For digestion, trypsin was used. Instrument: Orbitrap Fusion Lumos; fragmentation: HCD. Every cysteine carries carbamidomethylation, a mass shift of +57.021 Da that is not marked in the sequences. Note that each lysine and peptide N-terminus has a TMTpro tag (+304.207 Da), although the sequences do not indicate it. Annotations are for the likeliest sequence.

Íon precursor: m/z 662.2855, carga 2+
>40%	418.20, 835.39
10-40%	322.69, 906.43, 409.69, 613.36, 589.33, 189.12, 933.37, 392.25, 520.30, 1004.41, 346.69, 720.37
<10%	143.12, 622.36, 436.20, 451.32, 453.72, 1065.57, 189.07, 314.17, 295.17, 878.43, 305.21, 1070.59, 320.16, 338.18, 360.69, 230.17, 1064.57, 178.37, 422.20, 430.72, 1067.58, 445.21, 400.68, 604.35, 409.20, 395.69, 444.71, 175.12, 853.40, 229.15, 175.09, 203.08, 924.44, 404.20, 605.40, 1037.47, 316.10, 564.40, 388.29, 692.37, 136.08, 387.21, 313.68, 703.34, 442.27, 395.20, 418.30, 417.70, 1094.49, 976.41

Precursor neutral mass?
1322.556 Da; that is (m/z − 1.00728) times 2.

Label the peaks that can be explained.
y2 (189.12), cleaved tag (305.21), y3 (320.16), b1 (392.25), b2 (520.30), b3-H3PO4 (589.33), b4-H3PO4 (720.37), b5-H3PO4 (835.39), b6-H3PO4 (906.43), b5 (933.37), a6 (976.41), b6 (1004.41), b7-H3PO4 (1037.47), b8-H3PO4 (1094.49)

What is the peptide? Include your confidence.
SQS[Phospho]MDAMGL
Match confidence: confident

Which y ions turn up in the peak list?
y2 and y3.

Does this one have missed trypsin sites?
No, none.